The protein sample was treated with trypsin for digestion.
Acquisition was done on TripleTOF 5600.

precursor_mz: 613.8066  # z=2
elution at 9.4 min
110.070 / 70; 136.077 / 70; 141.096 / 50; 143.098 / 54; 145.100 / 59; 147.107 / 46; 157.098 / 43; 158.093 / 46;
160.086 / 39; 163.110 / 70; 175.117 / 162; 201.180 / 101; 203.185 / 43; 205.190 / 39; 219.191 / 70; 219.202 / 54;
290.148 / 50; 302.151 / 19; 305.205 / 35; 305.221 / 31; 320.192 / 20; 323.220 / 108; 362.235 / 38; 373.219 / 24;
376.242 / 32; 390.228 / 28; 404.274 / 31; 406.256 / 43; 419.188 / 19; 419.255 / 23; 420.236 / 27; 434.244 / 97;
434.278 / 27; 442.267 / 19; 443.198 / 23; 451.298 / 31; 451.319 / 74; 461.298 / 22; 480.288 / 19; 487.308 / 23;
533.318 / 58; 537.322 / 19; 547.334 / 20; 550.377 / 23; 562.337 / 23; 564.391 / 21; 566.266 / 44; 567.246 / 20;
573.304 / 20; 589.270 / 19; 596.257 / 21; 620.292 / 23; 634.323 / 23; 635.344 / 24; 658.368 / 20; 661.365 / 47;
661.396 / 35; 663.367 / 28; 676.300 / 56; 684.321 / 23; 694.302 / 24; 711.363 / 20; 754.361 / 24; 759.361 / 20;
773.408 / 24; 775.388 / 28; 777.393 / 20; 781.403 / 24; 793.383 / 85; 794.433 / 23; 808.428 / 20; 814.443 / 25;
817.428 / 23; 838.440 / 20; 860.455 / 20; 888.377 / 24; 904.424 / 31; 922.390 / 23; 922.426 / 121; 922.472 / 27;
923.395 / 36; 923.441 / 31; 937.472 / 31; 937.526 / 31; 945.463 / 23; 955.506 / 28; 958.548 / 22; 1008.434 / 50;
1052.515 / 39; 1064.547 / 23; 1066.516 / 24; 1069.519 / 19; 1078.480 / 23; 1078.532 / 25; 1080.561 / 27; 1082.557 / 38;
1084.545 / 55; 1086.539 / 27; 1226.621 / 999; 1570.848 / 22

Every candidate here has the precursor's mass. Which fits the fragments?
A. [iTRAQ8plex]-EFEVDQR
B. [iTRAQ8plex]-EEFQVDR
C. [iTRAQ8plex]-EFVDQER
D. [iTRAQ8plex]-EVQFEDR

The answer is D. Matching the b and y ions to the spectrum gives 4 for A, 7 for B, 5 for C and 12 for D.

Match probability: 99%
Ions assigned: 158.093 is y_1-NH3, 175.117 is y_1, 290.148 is y_2, 305.205 is tag ion, 406.256 is a_1, 419.188 is y_3, 434.244 is b_1, 533.318 is b_2, 566.266 is y_4, 661.396 is b_3, 676.300 is y_5-H2O, 694.302 is y_5, 775.388 is y_6-H2O, 793.383 is y_6, 808.428 is b_4, 937.472 is b_5, 1052.515 is b_6, 1226.621 is precursor